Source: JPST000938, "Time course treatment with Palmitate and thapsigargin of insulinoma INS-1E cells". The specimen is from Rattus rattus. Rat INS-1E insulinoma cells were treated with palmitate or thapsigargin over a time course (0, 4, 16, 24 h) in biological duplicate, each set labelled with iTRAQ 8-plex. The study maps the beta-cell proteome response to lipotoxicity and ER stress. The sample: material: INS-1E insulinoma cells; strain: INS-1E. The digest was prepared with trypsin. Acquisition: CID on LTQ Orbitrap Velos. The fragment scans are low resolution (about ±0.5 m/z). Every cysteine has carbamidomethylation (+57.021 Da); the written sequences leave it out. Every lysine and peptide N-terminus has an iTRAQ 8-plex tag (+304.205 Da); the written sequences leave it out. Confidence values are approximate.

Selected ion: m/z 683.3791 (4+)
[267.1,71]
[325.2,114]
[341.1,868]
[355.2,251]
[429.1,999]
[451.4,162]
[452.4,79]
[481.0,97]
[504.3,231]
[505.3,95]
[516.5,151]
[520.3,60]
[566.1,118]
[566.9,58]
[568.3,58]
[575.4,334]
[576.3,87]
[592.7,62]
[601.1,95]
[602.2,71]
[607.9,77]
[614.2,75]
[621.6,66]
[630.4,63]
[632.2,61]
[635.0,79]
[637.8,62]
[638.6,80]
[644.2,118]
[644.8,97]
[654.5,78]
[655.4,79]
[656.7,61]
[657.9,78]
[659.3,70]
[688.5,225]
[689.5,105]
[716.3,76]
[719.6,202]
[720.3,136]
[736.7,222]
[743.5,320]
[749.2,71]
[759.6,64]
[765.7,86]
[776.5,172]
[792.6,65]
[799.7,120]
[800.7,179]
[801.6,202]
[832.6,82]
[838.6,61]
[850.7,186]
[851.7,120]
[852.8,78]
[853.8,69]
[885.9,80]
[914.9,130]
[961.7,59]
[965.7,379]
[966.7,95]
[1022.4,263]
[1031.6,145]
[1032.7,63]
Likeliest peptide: ILTAEAGAVEGEAQREILAVETR
How sure: 0.99
Monoisotopic mass: 2729.4866 Da | Matched intensity: 34% | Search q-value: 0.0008
What each peak is: 481.0 = b7^2 | 504.3 = y4 | 505.3 = y4 iso1 | 516.5 = b8^2 | 575.4 = y5 | 576.3 = y5 iso1 | 607.9 = y10^2 | 688.5 = y6 | 689.5 = y6 iso1 | 736.7 = y13^2 | 801.6 = y7 | 832.6 = b5 | 850.7 = y15^2 | 885.9 = y16^2 | 914.9 = y17^2 | 965.7 = b16^2 | 1022.4 = b17^2 | 1031.6 = b8 | 1032.7 = b8 iso1